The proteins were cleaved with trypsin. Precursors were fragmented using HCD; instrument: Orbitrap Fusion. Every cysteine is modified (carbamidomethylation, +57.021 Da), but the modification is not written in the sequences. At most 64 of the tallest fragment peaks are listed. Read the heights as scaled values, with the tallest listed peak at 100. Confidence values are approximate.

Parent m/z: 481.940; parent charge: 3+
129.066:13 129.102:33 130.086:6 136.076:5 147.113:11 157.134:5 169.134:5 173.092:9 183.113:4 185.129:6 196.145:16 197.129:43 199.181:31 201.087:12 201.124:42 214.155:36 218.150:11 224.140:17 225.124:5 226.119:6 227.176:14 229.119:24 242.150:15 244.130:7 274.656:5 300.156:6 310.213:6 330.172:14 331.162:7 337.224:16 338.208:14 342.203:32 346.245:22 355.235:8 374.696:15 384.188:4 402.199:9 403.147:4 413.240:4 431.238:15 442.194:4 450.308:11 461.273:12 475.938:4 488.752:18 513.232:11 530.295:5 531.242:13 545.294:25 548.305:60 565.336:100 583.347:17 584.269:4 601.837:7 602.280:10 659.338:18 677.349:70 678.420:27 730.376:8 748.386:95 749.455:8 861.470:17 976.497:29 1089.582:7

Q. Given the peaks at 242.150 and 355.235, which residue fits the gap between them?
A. The peaks are 113.085 apart, matching leucine or isoleucine (L/I) with residue mass 113.084.

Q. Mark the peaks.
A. 147.11 y(1) +K | 218.15 y(2) +A | 346.25 y(3) +K | 461.27 y(4) +D | 548.31 y(5) +S | 274.66 y(5)(2+) | 677.35 y(6) +E | 748.39 y(7) +A | 374.70 y(7)(2+) | 861.47 y(8) +I | 431.24 y(8)(2+) | 976.50 y(9) +D | 488.75 y(9)(2+) | 1089.58 y(10) +L | 545.29 y(10)(2+) | 601.84 y(11)(2+) +I | 242.15 b(2) +QI | 355.24 b(3) +I | 583.35 b(5) +LD | 129.10 y(1)-H2O | 130.09 y(1)-NH3 | 201.12 y(2)-NH3 | 530.30 y(5)-H2O | 659.34 y(6)-H2O | 330.17 y(6)-H2O(2+) | 730.38 y(7)-H2O | 224.14 b(2)-H2O | 225.12 b(2)-NH3 | 337.22 b(3)-H2O | 338.21 b(3)-NH3 | 450.31 b(4)-H2O | 565.34 b(5)-H2O | 678.42 b(6)-H2O | 749.46 b(7)-H2O | 214.16 a(2) | 475.94 precursor-H2O(3+) | 157.13 int IA-CO | 173.09 int AE-CO | 185.13 int IA | 199.18 int II-CO | 201.09 int AE | 227.18 int II | 229.12 int LD | 244.13 int DK | 300.16 int DIA | 331.16 int SDK | 342.20 int ILD | 402.20 int SDKA | 403.15 int AESD | 413.24 int LDIA

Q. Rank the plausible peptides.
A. QIILDIAESDKAK (0.99)

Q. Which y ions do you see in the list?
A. y1, y2, y3, y4, y5, y6, y7, y8, y9, y10 and y11.

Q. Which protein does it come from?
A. Phosphoribosylformylglycinamidine synthase subunit PurS (purS, A0AA86ALY3, Sulfurospirillum multivorans), residues 41 to 53.